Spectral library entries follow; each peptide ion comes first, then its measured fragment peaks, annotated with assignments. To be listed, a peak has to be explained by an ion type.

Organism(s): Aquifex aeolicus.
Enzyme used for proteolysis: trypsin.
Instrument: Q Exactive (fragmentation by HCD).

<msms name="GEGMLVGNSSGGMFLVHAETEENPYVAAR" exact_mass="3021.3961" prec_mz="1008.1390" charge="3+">
<mz_array>175.1191 185.1653 187.0714 213.1595 244.0925 302.1534 317.1925 347.1389 375.1317 460.2226 470.2055 488.2214 569.2744 587.2852 676.3762 743.8510 790.4175 923.4683 1046.0078 1048.5002 1089.5167 1133.0372 1149.5433 1181.5421 1190.0421 1209.5641 1218.5715 1259.5966 1268.1066 1278.5935 1324.6431 1349.6332 1424.6648 1486.6892 1585.7610 1698.8295</mz_array>
<intensity_array>13 5 10 7 39 11 14 6 18 18 8 15 9 10 16 12 14 6 18 9 25 23 17 8 19 9 100 12 51 19 16 39 19 52 18 10</intensity_array>
<annotation>"y1" "internal LV-CO" "b2" "internal LV" "b3" "internal GML" "y3" "a4" "b4" "a5" "b5-H2O" "b5" "b6-H2O" "b6" "y6" "y13 2+" "y7" "y16 2+" "y19 2+" "y9" "y20 2+" "y21 2+" "y10" "y22-NH3 2+" "y22 2+" "y23-H2O 2+" "y23 2+" "y24-NH3 2+" "y24 2+" "y11" "y25 2+" "y12" "b28 2+" "y13" "y14" "y15"</annotation>
</msms>
Assignment confidence: 0.99

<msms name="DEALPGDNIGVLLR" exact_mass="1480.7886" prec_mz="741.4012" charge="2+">
<mz_array>175.1188 217.0815 245.0764 270.1078 288.2029 298.1033 316.1135 384.1486 401.2048 401.2857 429.1980 497.2346 518.2990 527.3056 557.3764 583.8486 670.4595 784.5026 899.5290 956.5500 1035.5894 1036.5829 1053.6036 1166.6896 1237.7218</mz_array>
<intensity_array>2 6 47 2 1 1 61 2 2 3 3 2 1 28 9 3 2 8 3 8 1 2 100 2 1</intensity_array>
<annotation>"y1" "a2" "b2" "internal PGD" "y2" "b3-H2O" "b3" "internal PGDN" "a4" "y3" "b4" "internal PGDNI" "y10-H2O 2+" "y10 2+" "y5" "y11 2+" "y6" "y7" "y8" "y9" "y10-H2O" "y10-NH3" "y10" "y11" "y12"</annotation>
</msms>
Assignment confidence: 0.99